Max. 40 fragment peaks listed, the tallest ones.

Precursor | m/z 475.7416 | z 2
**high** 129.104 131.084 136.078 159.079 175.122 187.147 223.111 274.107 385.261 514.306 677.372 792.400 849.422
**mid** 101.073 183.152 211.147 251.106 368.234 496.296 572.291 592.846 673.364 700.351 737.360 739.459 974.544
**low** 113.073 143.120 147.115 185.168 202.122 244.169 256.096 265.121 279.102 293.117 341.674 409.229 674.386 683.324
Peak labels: {"131.084": "a2", "136.078": "Y immonium", "159.079": "b2", "175.122": "y1", "183.152": "PI-CO internal", "211.147": "PI internal", "251.106": "DY-CO internal", "256.096": "b3-H2O", "265.121": "YE-CO internal", "274.107": "b3", "279.102": "DY internal", "293.117": "YE internal", "368.234": "y3-NH3", "385.261": "y3", "496.296": "y4-H2O", "514.306": "y4", "677.372": "y5", "792.400": "y6", "849.422": "y7"}
Rank 1: TGDYEPIR (prob. 99%)
Precursor mass error: +19.1 ppm | Matched intensity: 67% | Cleavages seen: 6 of 7 | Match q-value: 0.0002 | Measured neutral mass: 949.469 Da

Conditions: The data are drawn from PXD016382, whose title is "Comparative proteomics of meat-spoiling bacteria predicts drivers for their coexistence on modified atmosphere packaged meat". Sample conditions: material: bacterial cells; medium: meat simulation medium; time: exponential growth phase. The proteins were cleaved with trypsin. MS/MS on Q Exactive HF-X, fragmentation by HCD.